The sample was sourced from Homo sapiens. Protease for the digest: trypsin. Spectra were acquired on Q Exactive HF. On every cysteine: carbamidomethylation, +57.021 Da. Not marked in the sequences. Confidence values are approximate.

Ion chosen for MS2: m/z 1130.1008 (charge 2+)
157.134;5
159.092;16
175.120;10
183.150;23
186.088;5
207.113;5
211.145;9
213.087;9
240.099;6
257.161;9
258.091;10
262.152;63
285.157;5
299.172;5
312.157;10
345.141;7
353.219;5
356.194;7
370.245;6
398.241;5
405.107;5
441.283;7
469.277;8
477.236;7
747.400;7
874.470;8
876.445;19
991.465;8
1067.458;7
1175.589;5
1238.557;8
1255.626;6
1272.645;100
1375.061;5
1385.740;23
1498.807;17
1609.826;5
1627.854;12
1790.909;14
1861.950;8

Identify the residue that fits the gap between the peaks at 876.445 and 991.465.
Observed 115.020, residue mass 115.027, matched to aspartate (D).

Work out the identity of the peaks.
{"y1": 175.120, "y2": 262.152, "y7": 747.400, "y8": 876.445, "y9": 991.465, "y11": 1175.589, "y12": 1272.645, "y13": 1385.740, "y14": 1498.807, "y15": 1627.854, "y16": 1790.909, "y17": 1861.950, "b3": 186.088, "b4": 285.157, "b5": 398.241, "b6": 469.277, "b9": 874.470, "y12-NH3": 1255.626, "y15-H2O": 1609.826, "a4": 257.161, "a5": 370.245, "a6": 441.283, "int LP-CO": 183.150, "int LP": 211.145, "int LAYE": 477.236}

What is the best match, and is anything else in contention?
AGGVLAYELLPALDEVLASDSR [almost certain]

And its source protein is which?
Alpha-N-acetylglucosaminidase (NAGLU, P54802), residues 594 to 615.

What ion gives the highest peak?
m/z 1272.645 represents y12, namely the last 12 residues (PALDEVLASDSR), charge 1+.